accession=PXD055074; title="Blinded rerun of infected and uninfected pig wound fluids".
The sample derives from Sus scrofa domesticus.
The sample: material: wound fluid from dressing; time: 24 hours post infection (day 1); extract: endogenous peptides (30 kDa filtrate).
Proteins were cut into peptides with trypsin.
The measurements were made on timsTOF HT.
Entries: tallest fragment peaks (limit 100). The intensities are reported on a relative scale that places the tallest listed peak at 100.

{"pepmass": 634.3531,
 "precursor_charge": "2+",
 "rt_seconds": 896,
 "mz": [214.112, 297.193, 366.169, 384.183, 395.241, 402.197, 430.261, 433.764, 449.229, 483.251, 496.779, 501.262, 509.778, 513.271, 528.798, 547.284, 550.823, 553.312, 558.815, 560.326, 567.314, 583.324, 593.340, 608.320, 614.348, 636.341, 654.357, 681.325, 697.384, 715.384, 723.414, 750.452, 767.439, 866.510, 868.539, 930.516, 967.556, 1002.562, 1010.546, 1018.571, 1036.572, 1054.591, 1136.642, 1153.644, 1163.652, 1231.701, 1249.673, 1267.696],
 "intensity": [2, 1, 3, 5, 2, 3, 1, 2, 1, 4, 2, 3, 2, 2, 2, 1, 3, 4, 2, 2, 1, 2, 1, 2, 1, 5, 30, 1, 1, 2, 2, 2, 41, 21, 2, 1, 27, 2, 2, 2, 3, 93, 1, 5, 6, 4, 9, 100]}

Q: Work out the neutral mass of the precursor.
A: From (m/z − 1.00728) × 2 we get 1266.692 Da.

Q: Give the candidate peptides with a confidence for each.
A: {"NVSTVLTSKYR": "confident, 99%"}

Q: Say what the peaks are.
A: 384.183 = b4-H2O, 402.197 = b4, 433.764 = y7^2+, 483.251 = b5-H2O, 501.262 = b5, 553.312 = y4, 614.348 = b6, 636.341 = y5-H2O, 654.357 = y5, 697.384 = b7-H2O, 767.439 = y6, 866.510 = y7, 930.516 = b9, 967.556 = y8, 1036.572 = y9-H2O, 1054.591 = y9, 1136.642 = y10-NH3, 1153.644 = y10, 1267.696 = prec

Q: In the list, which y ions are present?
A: y4, y5, y6, y7, y8, y9 and y10.

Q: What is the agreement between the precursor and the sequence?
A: By calculation the m/z is 634.3539, which means an error of -1.2 ppm.

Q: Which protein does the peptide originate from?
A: Hemoglobin subunit alpha (HBA, P01965), residues 131 to 141; the same sequence is also encoded elsewhere (other genes: 5).

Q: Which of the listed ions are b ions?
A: b4, b5, b6 and b9.